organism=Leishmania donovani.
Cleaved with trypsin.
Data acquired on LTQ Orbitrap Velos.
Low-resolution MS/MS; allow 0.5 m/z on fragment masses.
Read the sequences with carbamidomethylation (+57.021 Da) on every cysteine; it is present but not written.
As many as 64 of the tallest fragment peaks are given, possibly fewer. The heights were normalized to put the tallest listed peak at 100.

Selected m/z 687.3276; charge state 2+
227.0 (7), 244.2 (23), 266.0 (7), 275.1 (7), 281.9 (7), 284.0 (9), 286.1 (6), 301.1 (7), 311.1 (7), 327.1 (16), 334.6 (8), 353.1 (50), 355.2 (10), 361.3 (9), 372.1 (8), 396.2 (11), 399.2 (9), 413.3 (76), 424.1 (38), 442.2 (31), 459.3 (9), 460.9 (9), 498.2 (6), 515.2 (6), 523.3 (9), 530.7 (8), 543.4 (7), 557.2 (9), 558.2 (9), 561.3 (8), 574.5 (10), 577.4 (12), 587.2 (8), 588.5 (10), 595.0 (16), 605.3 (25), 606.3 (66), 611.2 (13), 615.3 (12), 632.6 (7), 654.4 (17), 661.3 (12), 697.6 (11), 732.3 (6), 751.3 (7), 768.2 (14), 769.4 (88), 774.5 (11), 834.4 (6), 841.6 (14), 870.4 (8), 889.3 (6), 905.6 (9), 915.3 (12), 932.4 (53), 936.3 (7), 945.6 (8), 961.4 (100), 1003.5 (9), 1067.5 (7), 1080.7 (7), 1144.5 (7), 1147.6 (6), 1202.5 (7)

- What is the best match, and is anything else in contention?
  * [-17.0265]-QDGSAYYFSKPK	almost certain, 99%

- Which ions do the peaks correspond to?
  227.0 b2
244.2 y2
266.0 b3-H2O
284.0 b3
353.1 b4-H2O
355.2 y3-NH3
372.1 y3
424.1 b5-H2O
442.2 b5
459.3 y4
574.5 y10²⁺
587.2 b6-H2O
605.3 b6
606.3 y5
768.2 b7
769.4 y6
915.3 b8
932.4 y7
1003.5 y8
1147.6 y10